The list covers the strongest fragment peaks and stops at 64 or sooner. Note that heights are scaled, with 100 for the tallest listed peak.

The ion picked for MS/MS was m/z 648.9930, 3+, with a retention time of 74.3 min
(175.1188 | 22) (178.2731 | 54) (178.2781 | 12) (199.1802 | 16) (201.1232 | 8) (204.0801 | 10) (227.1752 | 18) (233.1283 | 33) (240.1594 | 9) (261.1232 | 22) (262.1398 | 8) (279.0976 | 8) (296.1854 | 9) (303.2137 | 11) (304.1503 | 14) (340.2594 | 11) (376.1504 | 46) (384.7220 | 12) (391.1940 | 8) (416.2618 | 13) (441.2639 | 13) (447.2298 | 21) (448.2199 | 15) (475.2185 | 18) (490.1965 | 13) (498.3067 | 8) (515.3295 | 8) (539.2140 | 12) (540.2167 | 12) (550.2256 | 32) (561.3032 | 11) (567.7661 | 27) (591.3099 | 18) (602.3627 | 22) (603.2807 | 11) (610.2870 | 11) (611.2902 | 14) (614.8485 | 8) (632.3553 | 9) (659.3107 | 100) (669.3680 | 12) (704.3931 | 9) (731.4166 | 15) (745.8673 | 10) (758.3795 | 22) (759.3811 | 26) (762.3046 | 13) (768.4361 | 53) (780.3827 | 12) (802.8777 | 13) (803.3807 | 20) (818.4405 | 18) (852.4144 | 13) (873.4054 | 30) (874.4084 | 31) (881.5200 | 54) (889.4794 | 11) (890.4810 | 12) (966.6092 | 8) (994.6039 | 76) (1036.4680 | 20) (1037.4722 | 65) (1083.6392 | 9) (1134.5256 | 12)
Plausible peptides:
* C[Carbamidomethyl]AALHGLGFEASGLIWDK 90%
Formula: C88H133N23O25S | Error: +0.4 ppm | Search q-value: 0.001 | Protein: Cell division control protein 7 (CDC7, P06243) | Protein's organism: Saccharomyces cerevisiae | Observed mass: 1943.957 Da | Order not shown by the fragments: C1-G8, F9-E10, G13-L14, D17-K18
Fragment ions:
(175.1188 | 22) [unknown] (178.2731 | 54) [unknown] (178.2781 | 12) [unknown] (199.1802 | 16) [unknown] (201.1232 | 8) [unknown] (204.0801 | 10) [a2+] (227.1752 | 18) [unknown] (233.1283 | 33) [unknown] (240.1594 | 9) [unknown] (261.1232 | 22) [unknown] (262.1398 | 8) [y2+] (279.0976 | 8) [unknown] (296.1854 | 9) [unknown] (303.2137 | 11) [unknown] (304.1503 | 14) [unknown] (340.2594 | 11) [unknown] (376.1504 | 46) [unknown] (384.7220 | 12) [unknown] (391.1940 | 8) [unknown] (416.2618 | 13) [unknown] (441.2639 | 13) [unknown] (447.2298 | 21) [unknown] (448.2199 | 15) [y3+] (475.2185 | 18) [unknown] (490.1965 | 13) [unknown] (498.3067 | 8) [unknown] (515.3295 | 8) [unknown] (539.2140 | 12) [unknown] (540.2167 | 12) [unknown] (550.2256 | 32) [unknown] (561.3032 | 11) [y4+] (567.7661 | 27) [unknown] (591.3099 | 18) [unknown] (602.3627 | 22) [unknown] (603.2807 | 11) [unknown] (610.2870 | 11) [unknown] (611.2902 | 14) [unknown] (614.8485 | 8) [unknown] (632.3553 | 9) [unknown] (659.3107 | 100) [unknown] (669.3680 | 12) [unknown] (704.3931 | 9) [unknown] (731.4166 | 15) [y6+] (745.8673 | 10) [unknown] (758.3795 | 22) [unknown] (759.3811 | 26) [unknown] (762.3046 | 13) [unknown] (768.4361 | 53) [unknown] (780.3827 | 12) [b8+] (802.8777 | 13) [unknown] (803.3807 | 20) [unknown] (818.4405 | 18) [y7+] (852.4144 | 13) [unknown] (873.4054 | 30) [unknown] (874.4084 | 31) [unknown] (881.5200 | 54) [unknown] (889.4794 | 11) [y8+] (890.4810 | 12) [y8+ 13C] (966.6092 | 8) [unknown] (994.6039 | 76) [unknown] (1036.4680 | 20) [unknown] (1037.4722 | 65) [unknown] (1083.6392 | 9) [unknown] (1134.5256 | 12) [unknown]

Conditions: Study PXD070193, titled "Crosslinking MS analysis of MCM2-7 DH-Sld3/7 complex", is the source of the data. Sample species: Saccharomyces cerevisiae. Experimental condition: run type: fraction series; material: purified MCM2-7 double hexamer-Sld3/Sld7 protein complex; treatment: BS3 crosslinking; dose: 5 mM BS3; extract: tryptic peptides, size exclusion enriched crosslinked peptides; fraction: SEC fraction 9. Proteins were proteolysed with trypsin. The peptides were measured on Orbitrap Fusion Lumos.